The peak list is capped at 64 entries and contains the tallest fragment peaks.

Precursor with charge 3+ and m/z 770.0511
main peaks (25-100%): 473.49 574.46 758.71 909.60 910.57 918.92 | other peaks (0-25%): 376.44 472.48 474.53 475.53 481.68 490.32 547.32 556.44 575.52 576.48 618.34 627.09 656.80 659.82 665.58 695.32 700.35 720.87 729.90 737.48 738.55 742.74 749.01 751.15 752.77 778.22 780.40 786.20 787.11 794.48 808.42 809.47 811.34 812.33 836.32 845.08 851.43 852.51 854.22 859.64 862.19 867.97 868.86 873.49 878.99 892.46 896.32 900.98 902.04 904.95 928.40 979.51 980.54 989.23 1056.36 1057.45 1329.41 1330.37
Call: WQHNEITFC[Carbamidomethyl]IQNYTPK[TMT6plex], high, 99%
Monoisotopic mass: 2307.1309 Da
Mass error: +0.2 ppm
Share of listed intensity explained: 49%
Bonds covered: 10 of 15
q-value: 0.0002
Peaks accounted for: y1 376.44 | y2 473.49 | y2 iso1 474.53 | y3-H2O 556.44 | y3 574.46 | y3 iso1 575.52 | y8^2 627.09 | b5 695.32 | y9^2 700.35 | y4 737.48 | y4 iso1 738.55 | y10^2 751.15 | b6 808.42 | b6 iso1 809.47 | y5 851.43 | y5 iso1 852.51 | b13^2 867.97 | b7-NH3 892.46 | b7 or b14-H2O^2 909.60 | y6 979.51

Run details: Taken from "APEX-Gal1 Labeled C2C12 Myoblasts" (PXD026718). Biological source: Mus musculus. Sample details: strain: C2C12; material: myoblast cells; treatment: APEX-galectin-1 proximity labeling; extract: streptavidin enrichment of biotinylated proteins. The peptides come from proteins digested with trypsin. How were the spectra acquired? On Orbitrap Fusion, using CID. Fragment masses are of low resolution, good to about 0.5 m/z.